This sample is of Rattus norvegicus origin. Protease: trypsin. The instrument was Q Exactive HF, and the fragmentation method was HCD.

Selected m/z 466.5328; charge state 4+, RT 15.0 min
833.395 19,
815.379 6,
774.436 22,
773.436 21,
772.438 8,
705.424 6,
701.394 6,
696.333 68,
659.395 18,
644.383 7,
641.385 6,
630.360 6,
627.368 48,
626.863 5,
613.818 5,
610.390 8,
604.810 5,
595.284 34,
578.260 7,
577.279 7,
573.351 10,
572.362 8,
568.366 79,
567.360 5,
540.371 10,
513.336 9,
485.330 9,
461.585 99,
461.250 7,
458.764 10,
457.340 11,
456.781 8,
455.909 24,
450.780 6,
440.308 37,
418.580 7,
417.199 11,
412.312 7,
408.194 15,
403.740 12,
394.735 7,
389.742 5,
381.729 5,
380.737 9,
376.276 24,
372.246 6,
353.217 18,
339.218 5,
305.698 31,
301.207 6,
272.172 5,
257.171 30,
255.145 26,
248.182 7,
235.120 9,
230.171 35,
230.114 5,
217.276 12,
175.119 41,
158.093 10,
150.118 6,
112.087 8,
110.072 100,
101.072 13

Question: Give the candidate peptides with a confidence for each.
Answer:
1) [TMT6plex]-TLEAHK[TMT6plex]DPHK[TMT6plex] - high, 98%

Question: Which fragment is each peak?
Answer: 110.072 [immonium H], 627.368 [b7++], 230.171 [whole tag], 305.698 [y3++], 257.171 [y2++], 376.276 [y1], 573.351 [b3], 513.336 [y2], 610.390 [y3], 418.580 [b7+++], 644.383 [b4]